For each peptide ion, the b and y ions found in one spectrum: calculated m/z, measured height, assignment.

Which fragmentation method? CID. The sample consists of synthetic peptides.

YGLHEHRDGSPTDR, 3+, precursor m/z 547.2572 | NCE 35
175.119	19	y1
221.092	9	b2
244.627	2	y4++
288.143	1	y5++
290.146	2	y2
316.654	9	y6++
334.176	2	b3
391.194	2	y3
447.222	10	b7++
452.218	25	y8++
471.235	15	b4
488.246	20	y4
504.736	24	b8++
520.747	86	y9++
533.247	6	b9++
575.278	3	y5
576.763	32	b10++
585.268	49	y10++
600.278	35	b5
632.300	24	y6
653.798	100	y11++
675.813	4	b12++
710.340	18	y12++
733.326	95	b13++
737.337	6	b6
738.851	26	y13++
747.327	11	y7

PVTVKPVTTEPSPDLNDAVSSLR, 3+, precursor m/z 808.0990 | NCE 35
298.176	1	b3
375.235	1	y3
397.245	2	b4
462.267	10	y4
525.340	3	b5
526.803	7	b10++
561.336	4	y5
575.329	4	b11++
593.807	32	y11++
618.845	11	b12++
632.373	5	y6
637.323	2	y12++
685.849	100	y13++
721.461	2	b7
724.885	2	b14++
747.400	5	y7
750.370	2	y14++
781.427	4	b15++
822.508	2	b8
838.449	3	b16++
851.418	1	y16++
861.442	9	y8
895.962	4	b17++
923.556	4	b9
931.481	2	b18++
949.479	6	y18++
974.527	5	y9
981.015	8	b19++
1013.526	3	y19++
1024.531	2	b20++
1052.599	51	b10
1063.060	2	y20++
1089.553	3	y10
1113.584	20	y21++
1124.589	1	b22++
1163.118	1	y22++
1186.606	21	y11
1236.683	13	b12
1273.638	4	y12
1370.691	12	y13

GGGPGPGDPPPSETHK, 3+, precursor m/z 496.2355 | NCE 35
326.146	7	b5
349.677	1	y6++
398.203	3	y7++
446.730	100	y8++
532.754	1	y10++
581.280	28	y11++
595.247	36	b8
601.294	2	y5
609.791	5	y12++
658.318	10	y13++
670.797	1	b15++
686.828	1	y14++
692.300	3	b9
698.347	7	y6
892.452	3	y8

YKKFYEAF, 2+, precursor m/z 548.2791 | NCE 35
166.086	13	y1
237.123	18	y2
292.166	21	b2
365.700	4	b5++
366.166	4	y3
420.261	7	b3
430.221	6	b6++
465.740	100	b7++
466.747	11	y7++
529.229	6	y4
567.329	12	b4
676.298	5	y5
730.392	13	b5
804.393	64	y6
859.435	34	b6
930.472	26	b7
932.488	6	y7

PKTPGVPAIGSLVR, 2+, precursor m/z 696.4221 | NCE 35
226.155	22	b2
327.203	22	b3
531.325	5	y5
533.324	5	y11++
580.345	14	b6
583.848	20	y12++
609.366	1	b13++
644.409	2	y6
647.896	7	y13++
812.499	58	y8
861.519	2	b9
911.567	2	y9
968.589	5	y10
1065.641	100	y11
1166.689	32	y12

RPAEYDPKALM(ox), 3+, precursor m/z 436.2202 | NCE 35
166.053	23	y1
227.624	2	b4++
254.161	11	b2
279.137	21	y2
288.165	64	y5++
309.156	4	b5++
325.198	5	b3
345.678	20	y6++
350.174	3	y3
366.669	57	b6++
415.196	38	b7++
427.210	100	y7++
454.241	32	b4
478.269	4	y4
479.243	7	b8++
491.731	2	y8++
514.762	11	b9++
527.250	5	y9++
571.304	44	b10++
575.322	60	y5
575.776	19	y10++
617.304	8	b5
690.349	7	y6
732.331	22	b6

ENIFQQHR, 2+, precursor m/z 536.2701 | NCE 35
175.119	15	y1
244.093	23	b2
312.178	31	y2
357.177	15	b3
358.185	23	y5++
414.727	31	y6++
440.236	38	y3
471.749	23	y7++
568.295	54	y4
715.363	100	y5
828.448	15	y6
897.421	15	b7

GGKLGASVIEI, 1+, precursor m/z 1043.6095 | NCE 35
356.229	4	b4
413.251	4	b5
484.288	39	b6
571.320	14	b7
670.388	73	b8
688.388	3	y7
783.472	100	b9
801.472	7	y8
912.515	95	b10
929.567	12	y9

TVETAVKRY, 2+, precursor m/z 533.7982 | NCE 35
182.081	2	y1
201.123	25	b2
318.695	5	y5++
330.166	6	b3
338.182	18	y2
369.219	15	y6++
431.214	4	b4
433.740	100	y7++
443.261	37	b8++
466.277	33	y3
483.274	15	y8++
502.251	11	b5
565.346	28	y4
601.319	4	b6
636.383	26	y5
729.414	2	b7
737.430	47	y6
866.473	65	y7
885.515	2	b8

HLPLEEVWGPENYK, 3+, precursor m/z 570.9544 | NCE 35
251.150	1	b2
295.668	2	b5++
310.176	4	y2
325.661	11	y5++
354.172	18	y6++
360.190	11	b6++
409.724	43	b7++
424.219	3	y3
447.211	79	y7++
461.287	2	b4
496.745	7	y8++
502.764	88	b8++
531.274	100	b9++
553.262	11	y4
561.267	12	y9++
590.330	5	b5
644.322	1	b11++
650.314	53	y5
701.344	6	b12++
707.336	91	y6
719.372	38	b6
782.875	9	b13++
818.441	71	b7
893.415	48	y7
992.484	1	y8
1004.520	8	b8
1061.542	5	b9

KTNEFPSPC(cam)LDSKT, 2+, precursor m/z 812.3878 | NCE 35
248.160	2	y2
335.193	15	y3
344.193	1	b3
450.219	6	y4
451.224	3	b8++
473.235	9	b4
502.740	2	y9++
563.304	5	y5
576.274	3	y10++
587.782	2	b10++
620.304	44	b5
640.795	1	y11++
645.295	2	b11++
688.811	4	b12++
717.357	7	b6
723.334	3	y6
748.340	10	y13++
752.859	24	b13++
804.389	34	b7
820.387	19	y7
901.441	2	b8
907.419	8	y8
1004.472	100	y9
1061.472	10	b9
1151.540	31	y10
1174.556	21	b10
1280.583	4	y11
1289.583	54	b11
1376.615	18	b12
1394.626	9	y12
1495.673	11	y13

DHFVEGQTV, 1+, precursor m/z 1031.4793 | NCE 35
400.162	31	b3
499.230	34	b4
533.257	3	y5
628.273	51	b5
632.325	8	y6
685.294	17	b6
779.393	14	y7
813.353	100	b7
914.400	71	b8
916.452	15	y8